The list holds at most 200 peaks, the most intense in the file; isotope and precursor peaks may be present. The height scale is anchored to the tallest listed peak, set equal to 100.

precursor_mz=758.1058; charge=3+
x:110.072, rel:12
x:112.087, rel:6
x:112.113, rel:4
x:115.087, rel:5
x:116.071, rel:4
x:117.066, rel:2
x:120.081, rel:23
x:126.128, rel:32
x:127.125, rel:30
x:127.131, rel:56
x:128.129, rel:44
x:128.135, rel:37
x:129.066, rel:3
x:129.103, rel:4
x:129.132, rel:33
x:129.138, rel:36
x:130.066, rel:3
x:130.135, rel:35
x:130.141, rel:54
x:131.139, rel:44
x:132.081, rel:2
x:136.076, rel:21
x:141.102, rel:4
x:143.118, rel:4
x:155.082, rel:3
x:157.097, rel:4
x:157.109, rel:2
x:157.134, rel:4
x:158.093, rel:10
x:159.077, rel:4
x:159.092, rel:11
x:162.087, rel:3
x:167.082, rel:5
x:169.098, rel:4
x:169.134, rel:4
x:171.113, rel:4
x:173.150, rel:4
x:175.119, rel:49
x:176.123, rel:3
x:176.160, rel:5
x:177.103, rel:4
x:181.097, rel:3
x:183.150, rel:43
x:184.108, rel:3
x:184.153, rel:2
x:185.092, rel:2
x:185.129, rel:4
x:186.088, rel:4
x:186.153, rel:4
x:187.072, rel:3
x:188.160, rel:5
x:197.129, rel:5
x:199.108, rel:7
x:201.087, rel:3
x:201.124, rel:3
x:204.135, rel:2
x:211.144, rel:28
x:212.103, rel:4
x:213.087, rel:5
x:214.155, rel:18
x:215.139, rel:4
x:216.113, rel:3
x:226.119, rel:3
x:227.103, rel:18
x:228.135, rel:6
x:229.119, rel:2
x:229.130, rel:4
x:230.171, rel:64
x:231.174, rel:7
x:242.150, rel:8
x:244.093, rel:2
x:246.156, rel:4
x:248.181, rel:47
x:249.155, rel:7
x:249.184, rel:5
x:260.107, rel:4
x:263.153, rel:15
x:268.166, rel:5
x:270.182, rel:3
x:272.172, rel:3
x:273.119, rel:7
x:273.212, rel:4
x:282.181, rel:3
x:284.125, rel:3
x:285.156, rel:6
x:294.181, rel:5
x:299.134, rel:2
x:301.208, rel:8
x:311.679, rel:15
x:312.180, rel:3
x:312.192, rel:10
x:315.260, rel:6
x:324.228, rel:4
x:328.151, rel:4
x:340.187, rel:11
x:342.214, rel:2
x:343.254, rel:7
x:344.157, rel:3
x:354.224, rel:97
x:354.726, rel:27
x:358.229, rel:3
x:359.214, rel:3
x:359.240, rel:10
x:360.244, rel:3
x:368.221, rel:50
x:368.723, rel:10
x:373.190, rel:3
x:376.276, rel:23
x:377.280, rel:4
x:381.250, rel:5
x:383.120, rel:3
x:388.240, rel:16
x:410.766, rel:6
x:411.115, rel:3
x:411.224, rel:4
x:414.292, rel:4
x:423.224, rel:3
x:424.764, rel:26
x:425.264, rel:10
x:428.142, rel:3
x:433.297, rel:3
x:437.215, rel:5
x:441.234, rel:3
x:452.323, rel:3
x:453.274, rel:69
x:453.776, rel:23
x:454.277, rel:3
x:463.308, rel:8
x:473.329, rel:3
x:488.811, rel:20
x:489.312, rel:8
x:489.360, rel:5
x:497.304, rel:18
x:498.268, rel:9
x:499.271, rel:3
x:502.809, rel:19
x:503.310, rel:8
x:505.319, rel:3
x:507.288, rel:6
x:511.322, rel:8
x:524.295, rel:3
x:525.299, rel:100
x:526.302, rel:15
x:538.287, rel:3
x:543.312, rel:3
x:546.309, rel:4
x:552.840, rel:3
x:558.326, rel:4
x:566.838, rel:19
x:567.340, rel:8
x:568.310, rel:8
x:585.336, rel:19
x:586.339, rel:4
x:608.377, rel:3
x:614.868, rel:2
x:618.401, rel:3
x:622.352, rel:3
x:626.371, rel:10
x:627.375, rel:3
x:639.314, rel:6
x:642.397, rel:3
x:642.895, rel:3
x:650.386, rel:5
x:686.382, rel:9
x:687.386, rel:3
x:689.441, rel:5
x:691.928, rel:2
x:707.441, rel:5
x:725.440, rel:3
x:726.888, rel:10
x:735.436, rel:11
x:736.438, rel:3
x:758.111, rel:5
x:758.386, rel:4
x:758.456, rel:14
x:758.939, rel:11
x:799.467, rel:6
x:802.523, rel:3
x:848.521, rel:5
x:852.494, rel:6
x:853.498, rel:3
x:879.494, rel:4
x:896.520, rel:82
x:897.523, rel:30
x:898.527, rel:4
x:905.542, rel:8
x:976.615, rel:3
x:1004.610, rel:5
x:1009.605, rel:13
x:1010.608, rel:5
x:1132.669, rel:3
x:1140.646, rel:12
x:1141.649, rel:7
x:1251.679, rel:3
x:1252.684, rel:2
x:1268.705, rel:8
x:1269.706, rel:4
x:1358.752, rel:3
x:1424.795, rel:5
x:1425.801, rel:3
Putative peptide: (tmt)-ASHPLLGVQMLPLTPEIAR, 0.99
Share of listed intensity explained: 70% | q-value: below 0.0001 | Protein match: PDZ/DHR/GLGF (Synpcc7942_1101, Q31P88) | Position in protein: 275-293 | Species: Synechococcus elongatus | Neutral mass: 2271.296 Da | Residues the ladder does not order: P15-E16
Fragment annotation: immonium H at 110.07, immonium R-NH3 at 112.09, tag reporter at 126.13, tag reporter at 127.13, tag reporter at 127.13, tag reporter at 128.13, tag reporter at 128.14, int. GV-CO at 129.10, tag reporter at 129.13, tag reporter at 129.14, tag reporter at 130.14, tag reporter at 130.14, tag reporter at 131.14, int. LG-CO at 143.12, int. GV at 157.10, y1-H2O at 157.11, int. IA-CO at 157.13, y1-NH3 at 158.09, int. LG at 171.11, y1 at 175.12, y1 isotope at 176.12, int. TP-H2O at 181.10, int. PL-CO at 183.15, int. PL-CO isotope at 184.15, int. IA at 185.13, int. LT-H2O at 197.13, int. TP at 199.11, int. PL at 211.14, int. LT at 215.14, int. PE at 227.10, int. VQ at 228.14, y2-NH3 at 229.13, tag ion at 230.17, tag ion isotope at 231.17, y2 at 246.16, int. QM at 260.11, b3²⁺ at 263.15, int. LGV at 270.18, a1 at 273.21, int. GVQ at 285.16, int. PLT-H2O at 294.18, b1 at 301.21, b4²⁺ at 311.68, b4²⁺ isotope at 312.18, int. PLT at 312.19, int. PLL at 324.23, int. TPE at 328.15, int. PEI at 340.19, y3-NH3 at 342.21, b5-H2O²⁺ at 359.21, y3 at 359.24, y3 isotope at 360.24, b5²⁺ at 368.22, b5²⁺ isotope at 368.72, int. QML at 373.19, int. PLLG at 381.25, b2 at 388.24, int. PEIA at 411.22, b6²⁺ at 424.76, b6²⁺ isotope at 425.26, int. LTPE at 441.23, b7²⁺ at 453.27, b7²⁺ isotope at 453.78, b7²⁺ 2nd isotope at 454.28, a3 at 497.30, b8²⁺ at 502.81, b8²⁺ isotope at 503.31, b3-H2O at 507.29, b3 at 525.30, b3 isotope at 526.30, int. PLTPE at 538.29, b9-NH3²⁺ at 558.33, b9²⁺ at 566.84, b9²⁺ isotope at 567.34, y5-NH3 at 568.31, y5 at 585.34, y5 isotope at 586.34, int. PLLGVQ at 608.38, b4 at 622.35, y6 at 686.38, y6 isotope at 687.39, a5 at 707.44, b5 at 735.44, b5 isotope at 736.44, parent³⁺ at 758.11, y7 at 799.47, b6 at 848.52, y8-NH3 at 879.49, y8 at 896.52, y8 isotope at 897.52, y8 2nd isotope at 898.53, b7 at 905.54, a8 at 976.62, b8 at 1004.61, y9 at 1009.61, y9 isotope at 1010.61, b9 at 1132.67, y10 at 1140.65, y10 isotope at 1141.65, y11-NH3 at 1251.68, y11-NH3 isotope at 1252.68, y11 at 1268.71, y11 isotope at 1269.71, y13 at 1424.80, y13 isotope at 1425.80

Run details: The biological source of the sample is Synechococcus elongatus PCC 7942 = FACHB-805. Sample details: strain: PCC 7942. The enzyme used for digestion was trypsin. Instrument = Q Exactive HF.